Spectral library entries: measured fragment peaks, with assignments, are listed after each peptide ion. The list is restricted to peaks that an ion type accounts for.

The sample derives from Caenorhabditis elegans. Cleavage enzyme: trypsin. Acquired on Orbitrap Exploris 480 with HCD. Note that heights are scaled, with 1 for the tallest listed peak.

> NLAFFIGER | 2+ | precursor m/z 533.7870
120.0803=0.13 (immonium F)
175.1184=0.11 (y1)
191.1180=0.03 (internal AF-28)
200.1385=0.95 (a2)
211.1074=0.05 (b2-17)
219.1121=0.03 (internal AF)
228.1333=0.48 (b2)
267.1474=0.03 (internal FF-28)
271.1751=0.03 (a3)
281.1610=0.02 (b3-18)
282.1441=0.06 (b3-17)
295.1429=0.03 (internal FF)
299.1704=0.21 (b3)
344.1559=0.05 (y3-17)
361.1812=0.09 (y3)
366.1781=0.04 (internal AFF)
457.2393=0.03 (y4-17)
474.2648=0.16 (y4)
621.3322=0.31 (y5)
768.4005=0.63 (y6)
839.4379=1.00 (y7)
Reliability: 0.99

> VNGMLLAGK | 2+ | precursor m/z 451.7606
129.1015=0.37 (y1-18)
130.0859=0.11 (y1-17)
147.1120=0.31 (y1)
172.0710=0.07 (internal NG)
186.1223=0.32 (a2)
187.1078=0.07 (y2-17)
197.0911=0.35 (b2-17)
204.1330=0.54 (y2)
214.1176=0.38 (b2)
217.1351=0.07 (internal ML-28)
245.1299=0.10 (internal ML)
271.1393=0.17 (b3)
275.1702=0.77 (y3)
302.1512=0.27 (internal GML)
303.1126=0.20 (internal NGM)
388.2549=0.58 (y4)
415.2351=0.07 (internal GMLL)
416.1942=0.16 (internal NGML)
501.3372=0.57 (y5)
632.3774=0.13 (y6)
689.3978=1.00 (y7)
699.3813=0.07 (b7)
786.4141=0.42 (y8-17)
803.4397=0.93 (y8)
Reliability: 0.99